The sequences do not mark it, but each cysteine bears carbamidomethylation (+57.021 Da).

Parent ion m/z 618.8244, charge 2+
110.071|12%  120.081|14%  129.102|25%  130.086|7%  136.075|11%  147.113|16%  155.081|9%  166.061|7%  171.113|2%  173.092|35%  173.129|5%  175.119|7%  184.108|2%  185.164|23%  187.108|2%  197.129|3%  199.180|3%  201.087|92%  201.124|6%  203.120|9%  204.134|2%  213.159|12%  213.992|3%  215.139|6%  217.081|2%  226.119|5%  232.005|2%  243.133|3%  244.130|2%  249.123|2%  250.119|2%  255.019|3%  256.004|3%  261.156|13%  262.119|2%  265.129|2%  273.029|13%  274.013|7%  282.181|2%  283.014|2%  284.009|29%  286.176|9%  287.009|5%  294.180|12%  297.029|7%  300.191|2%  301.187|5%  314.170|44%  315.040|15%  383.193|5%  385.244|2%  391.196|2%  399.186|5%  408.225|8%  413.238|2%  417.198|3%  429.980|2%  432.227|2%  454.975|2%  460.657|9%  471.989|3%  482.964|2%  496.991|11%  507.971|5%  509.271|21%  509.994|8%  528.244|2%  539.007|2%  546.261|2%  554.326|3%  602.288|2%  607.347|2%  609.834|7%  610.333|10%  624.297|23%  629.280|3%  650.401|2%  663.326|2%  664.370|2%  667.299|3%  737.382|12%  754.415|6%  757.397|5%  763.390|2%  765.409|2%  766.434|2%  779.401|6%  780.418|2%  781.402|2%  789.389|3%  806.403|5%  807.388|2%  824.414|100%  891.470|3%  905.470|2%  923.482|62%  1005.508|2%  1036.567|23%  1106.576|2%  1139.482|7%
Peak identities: [(120.081, "F immonium"), (129.102, "y1-H2O+"), (130.086, "y1-NH3+"), (147.113, "y1+"), (173.092, "a2+"), (173.129, "int(SI-CO)"), (185.164, "int(IV-CO)"), (187.108, "int(VS)"), (201.087, "b2+"), (201.124, "int(SI)"), (213.159, "int(IV)"), (215.139, "int(EI-CO)"), (217.081, "int(DT)"), (243.133, "int(EI)"), (244.130, "y2-NH3+"), (249.123, "int(TF)"), (261.156, "y2+"), (262.119, "int(FN)"), (282.181, "int(IVS-H2O)"), (286.176, "a3+"), (300.191, "int(IVS)"), (314.170, "b3+"), (385.244, "a4+"), (391.196, "y3-NH3+"), (408.225, "y3+"), (413.238, "b4+"), (417.198, "int(SIDT)"), (509.271, "y4+"), (624.297, "y5+"), (737.382, "y6+"), (806.403, "y7-H2O+"), (807.388, "y7-NH3+"), (824.414, "y7+"), (905.470, "y8-H2O+"), (923.482, "y8+"), (1036.567, "y9+")]
Best hit: AEIVSIDTFNK
Assignment confidence: 0.99
Formula: C55H89N13O19
Intensity explained: 65%
Backbone bonds with an ion: 9 of 10
Protein: KICSTOR complex protein kaptin (KPTN, Q9Y664)
Organism: Homo sapiens
Stretches of unproven order: A1-E2

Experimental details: Taxon: Homo sapiens. Dissociation method: HCD.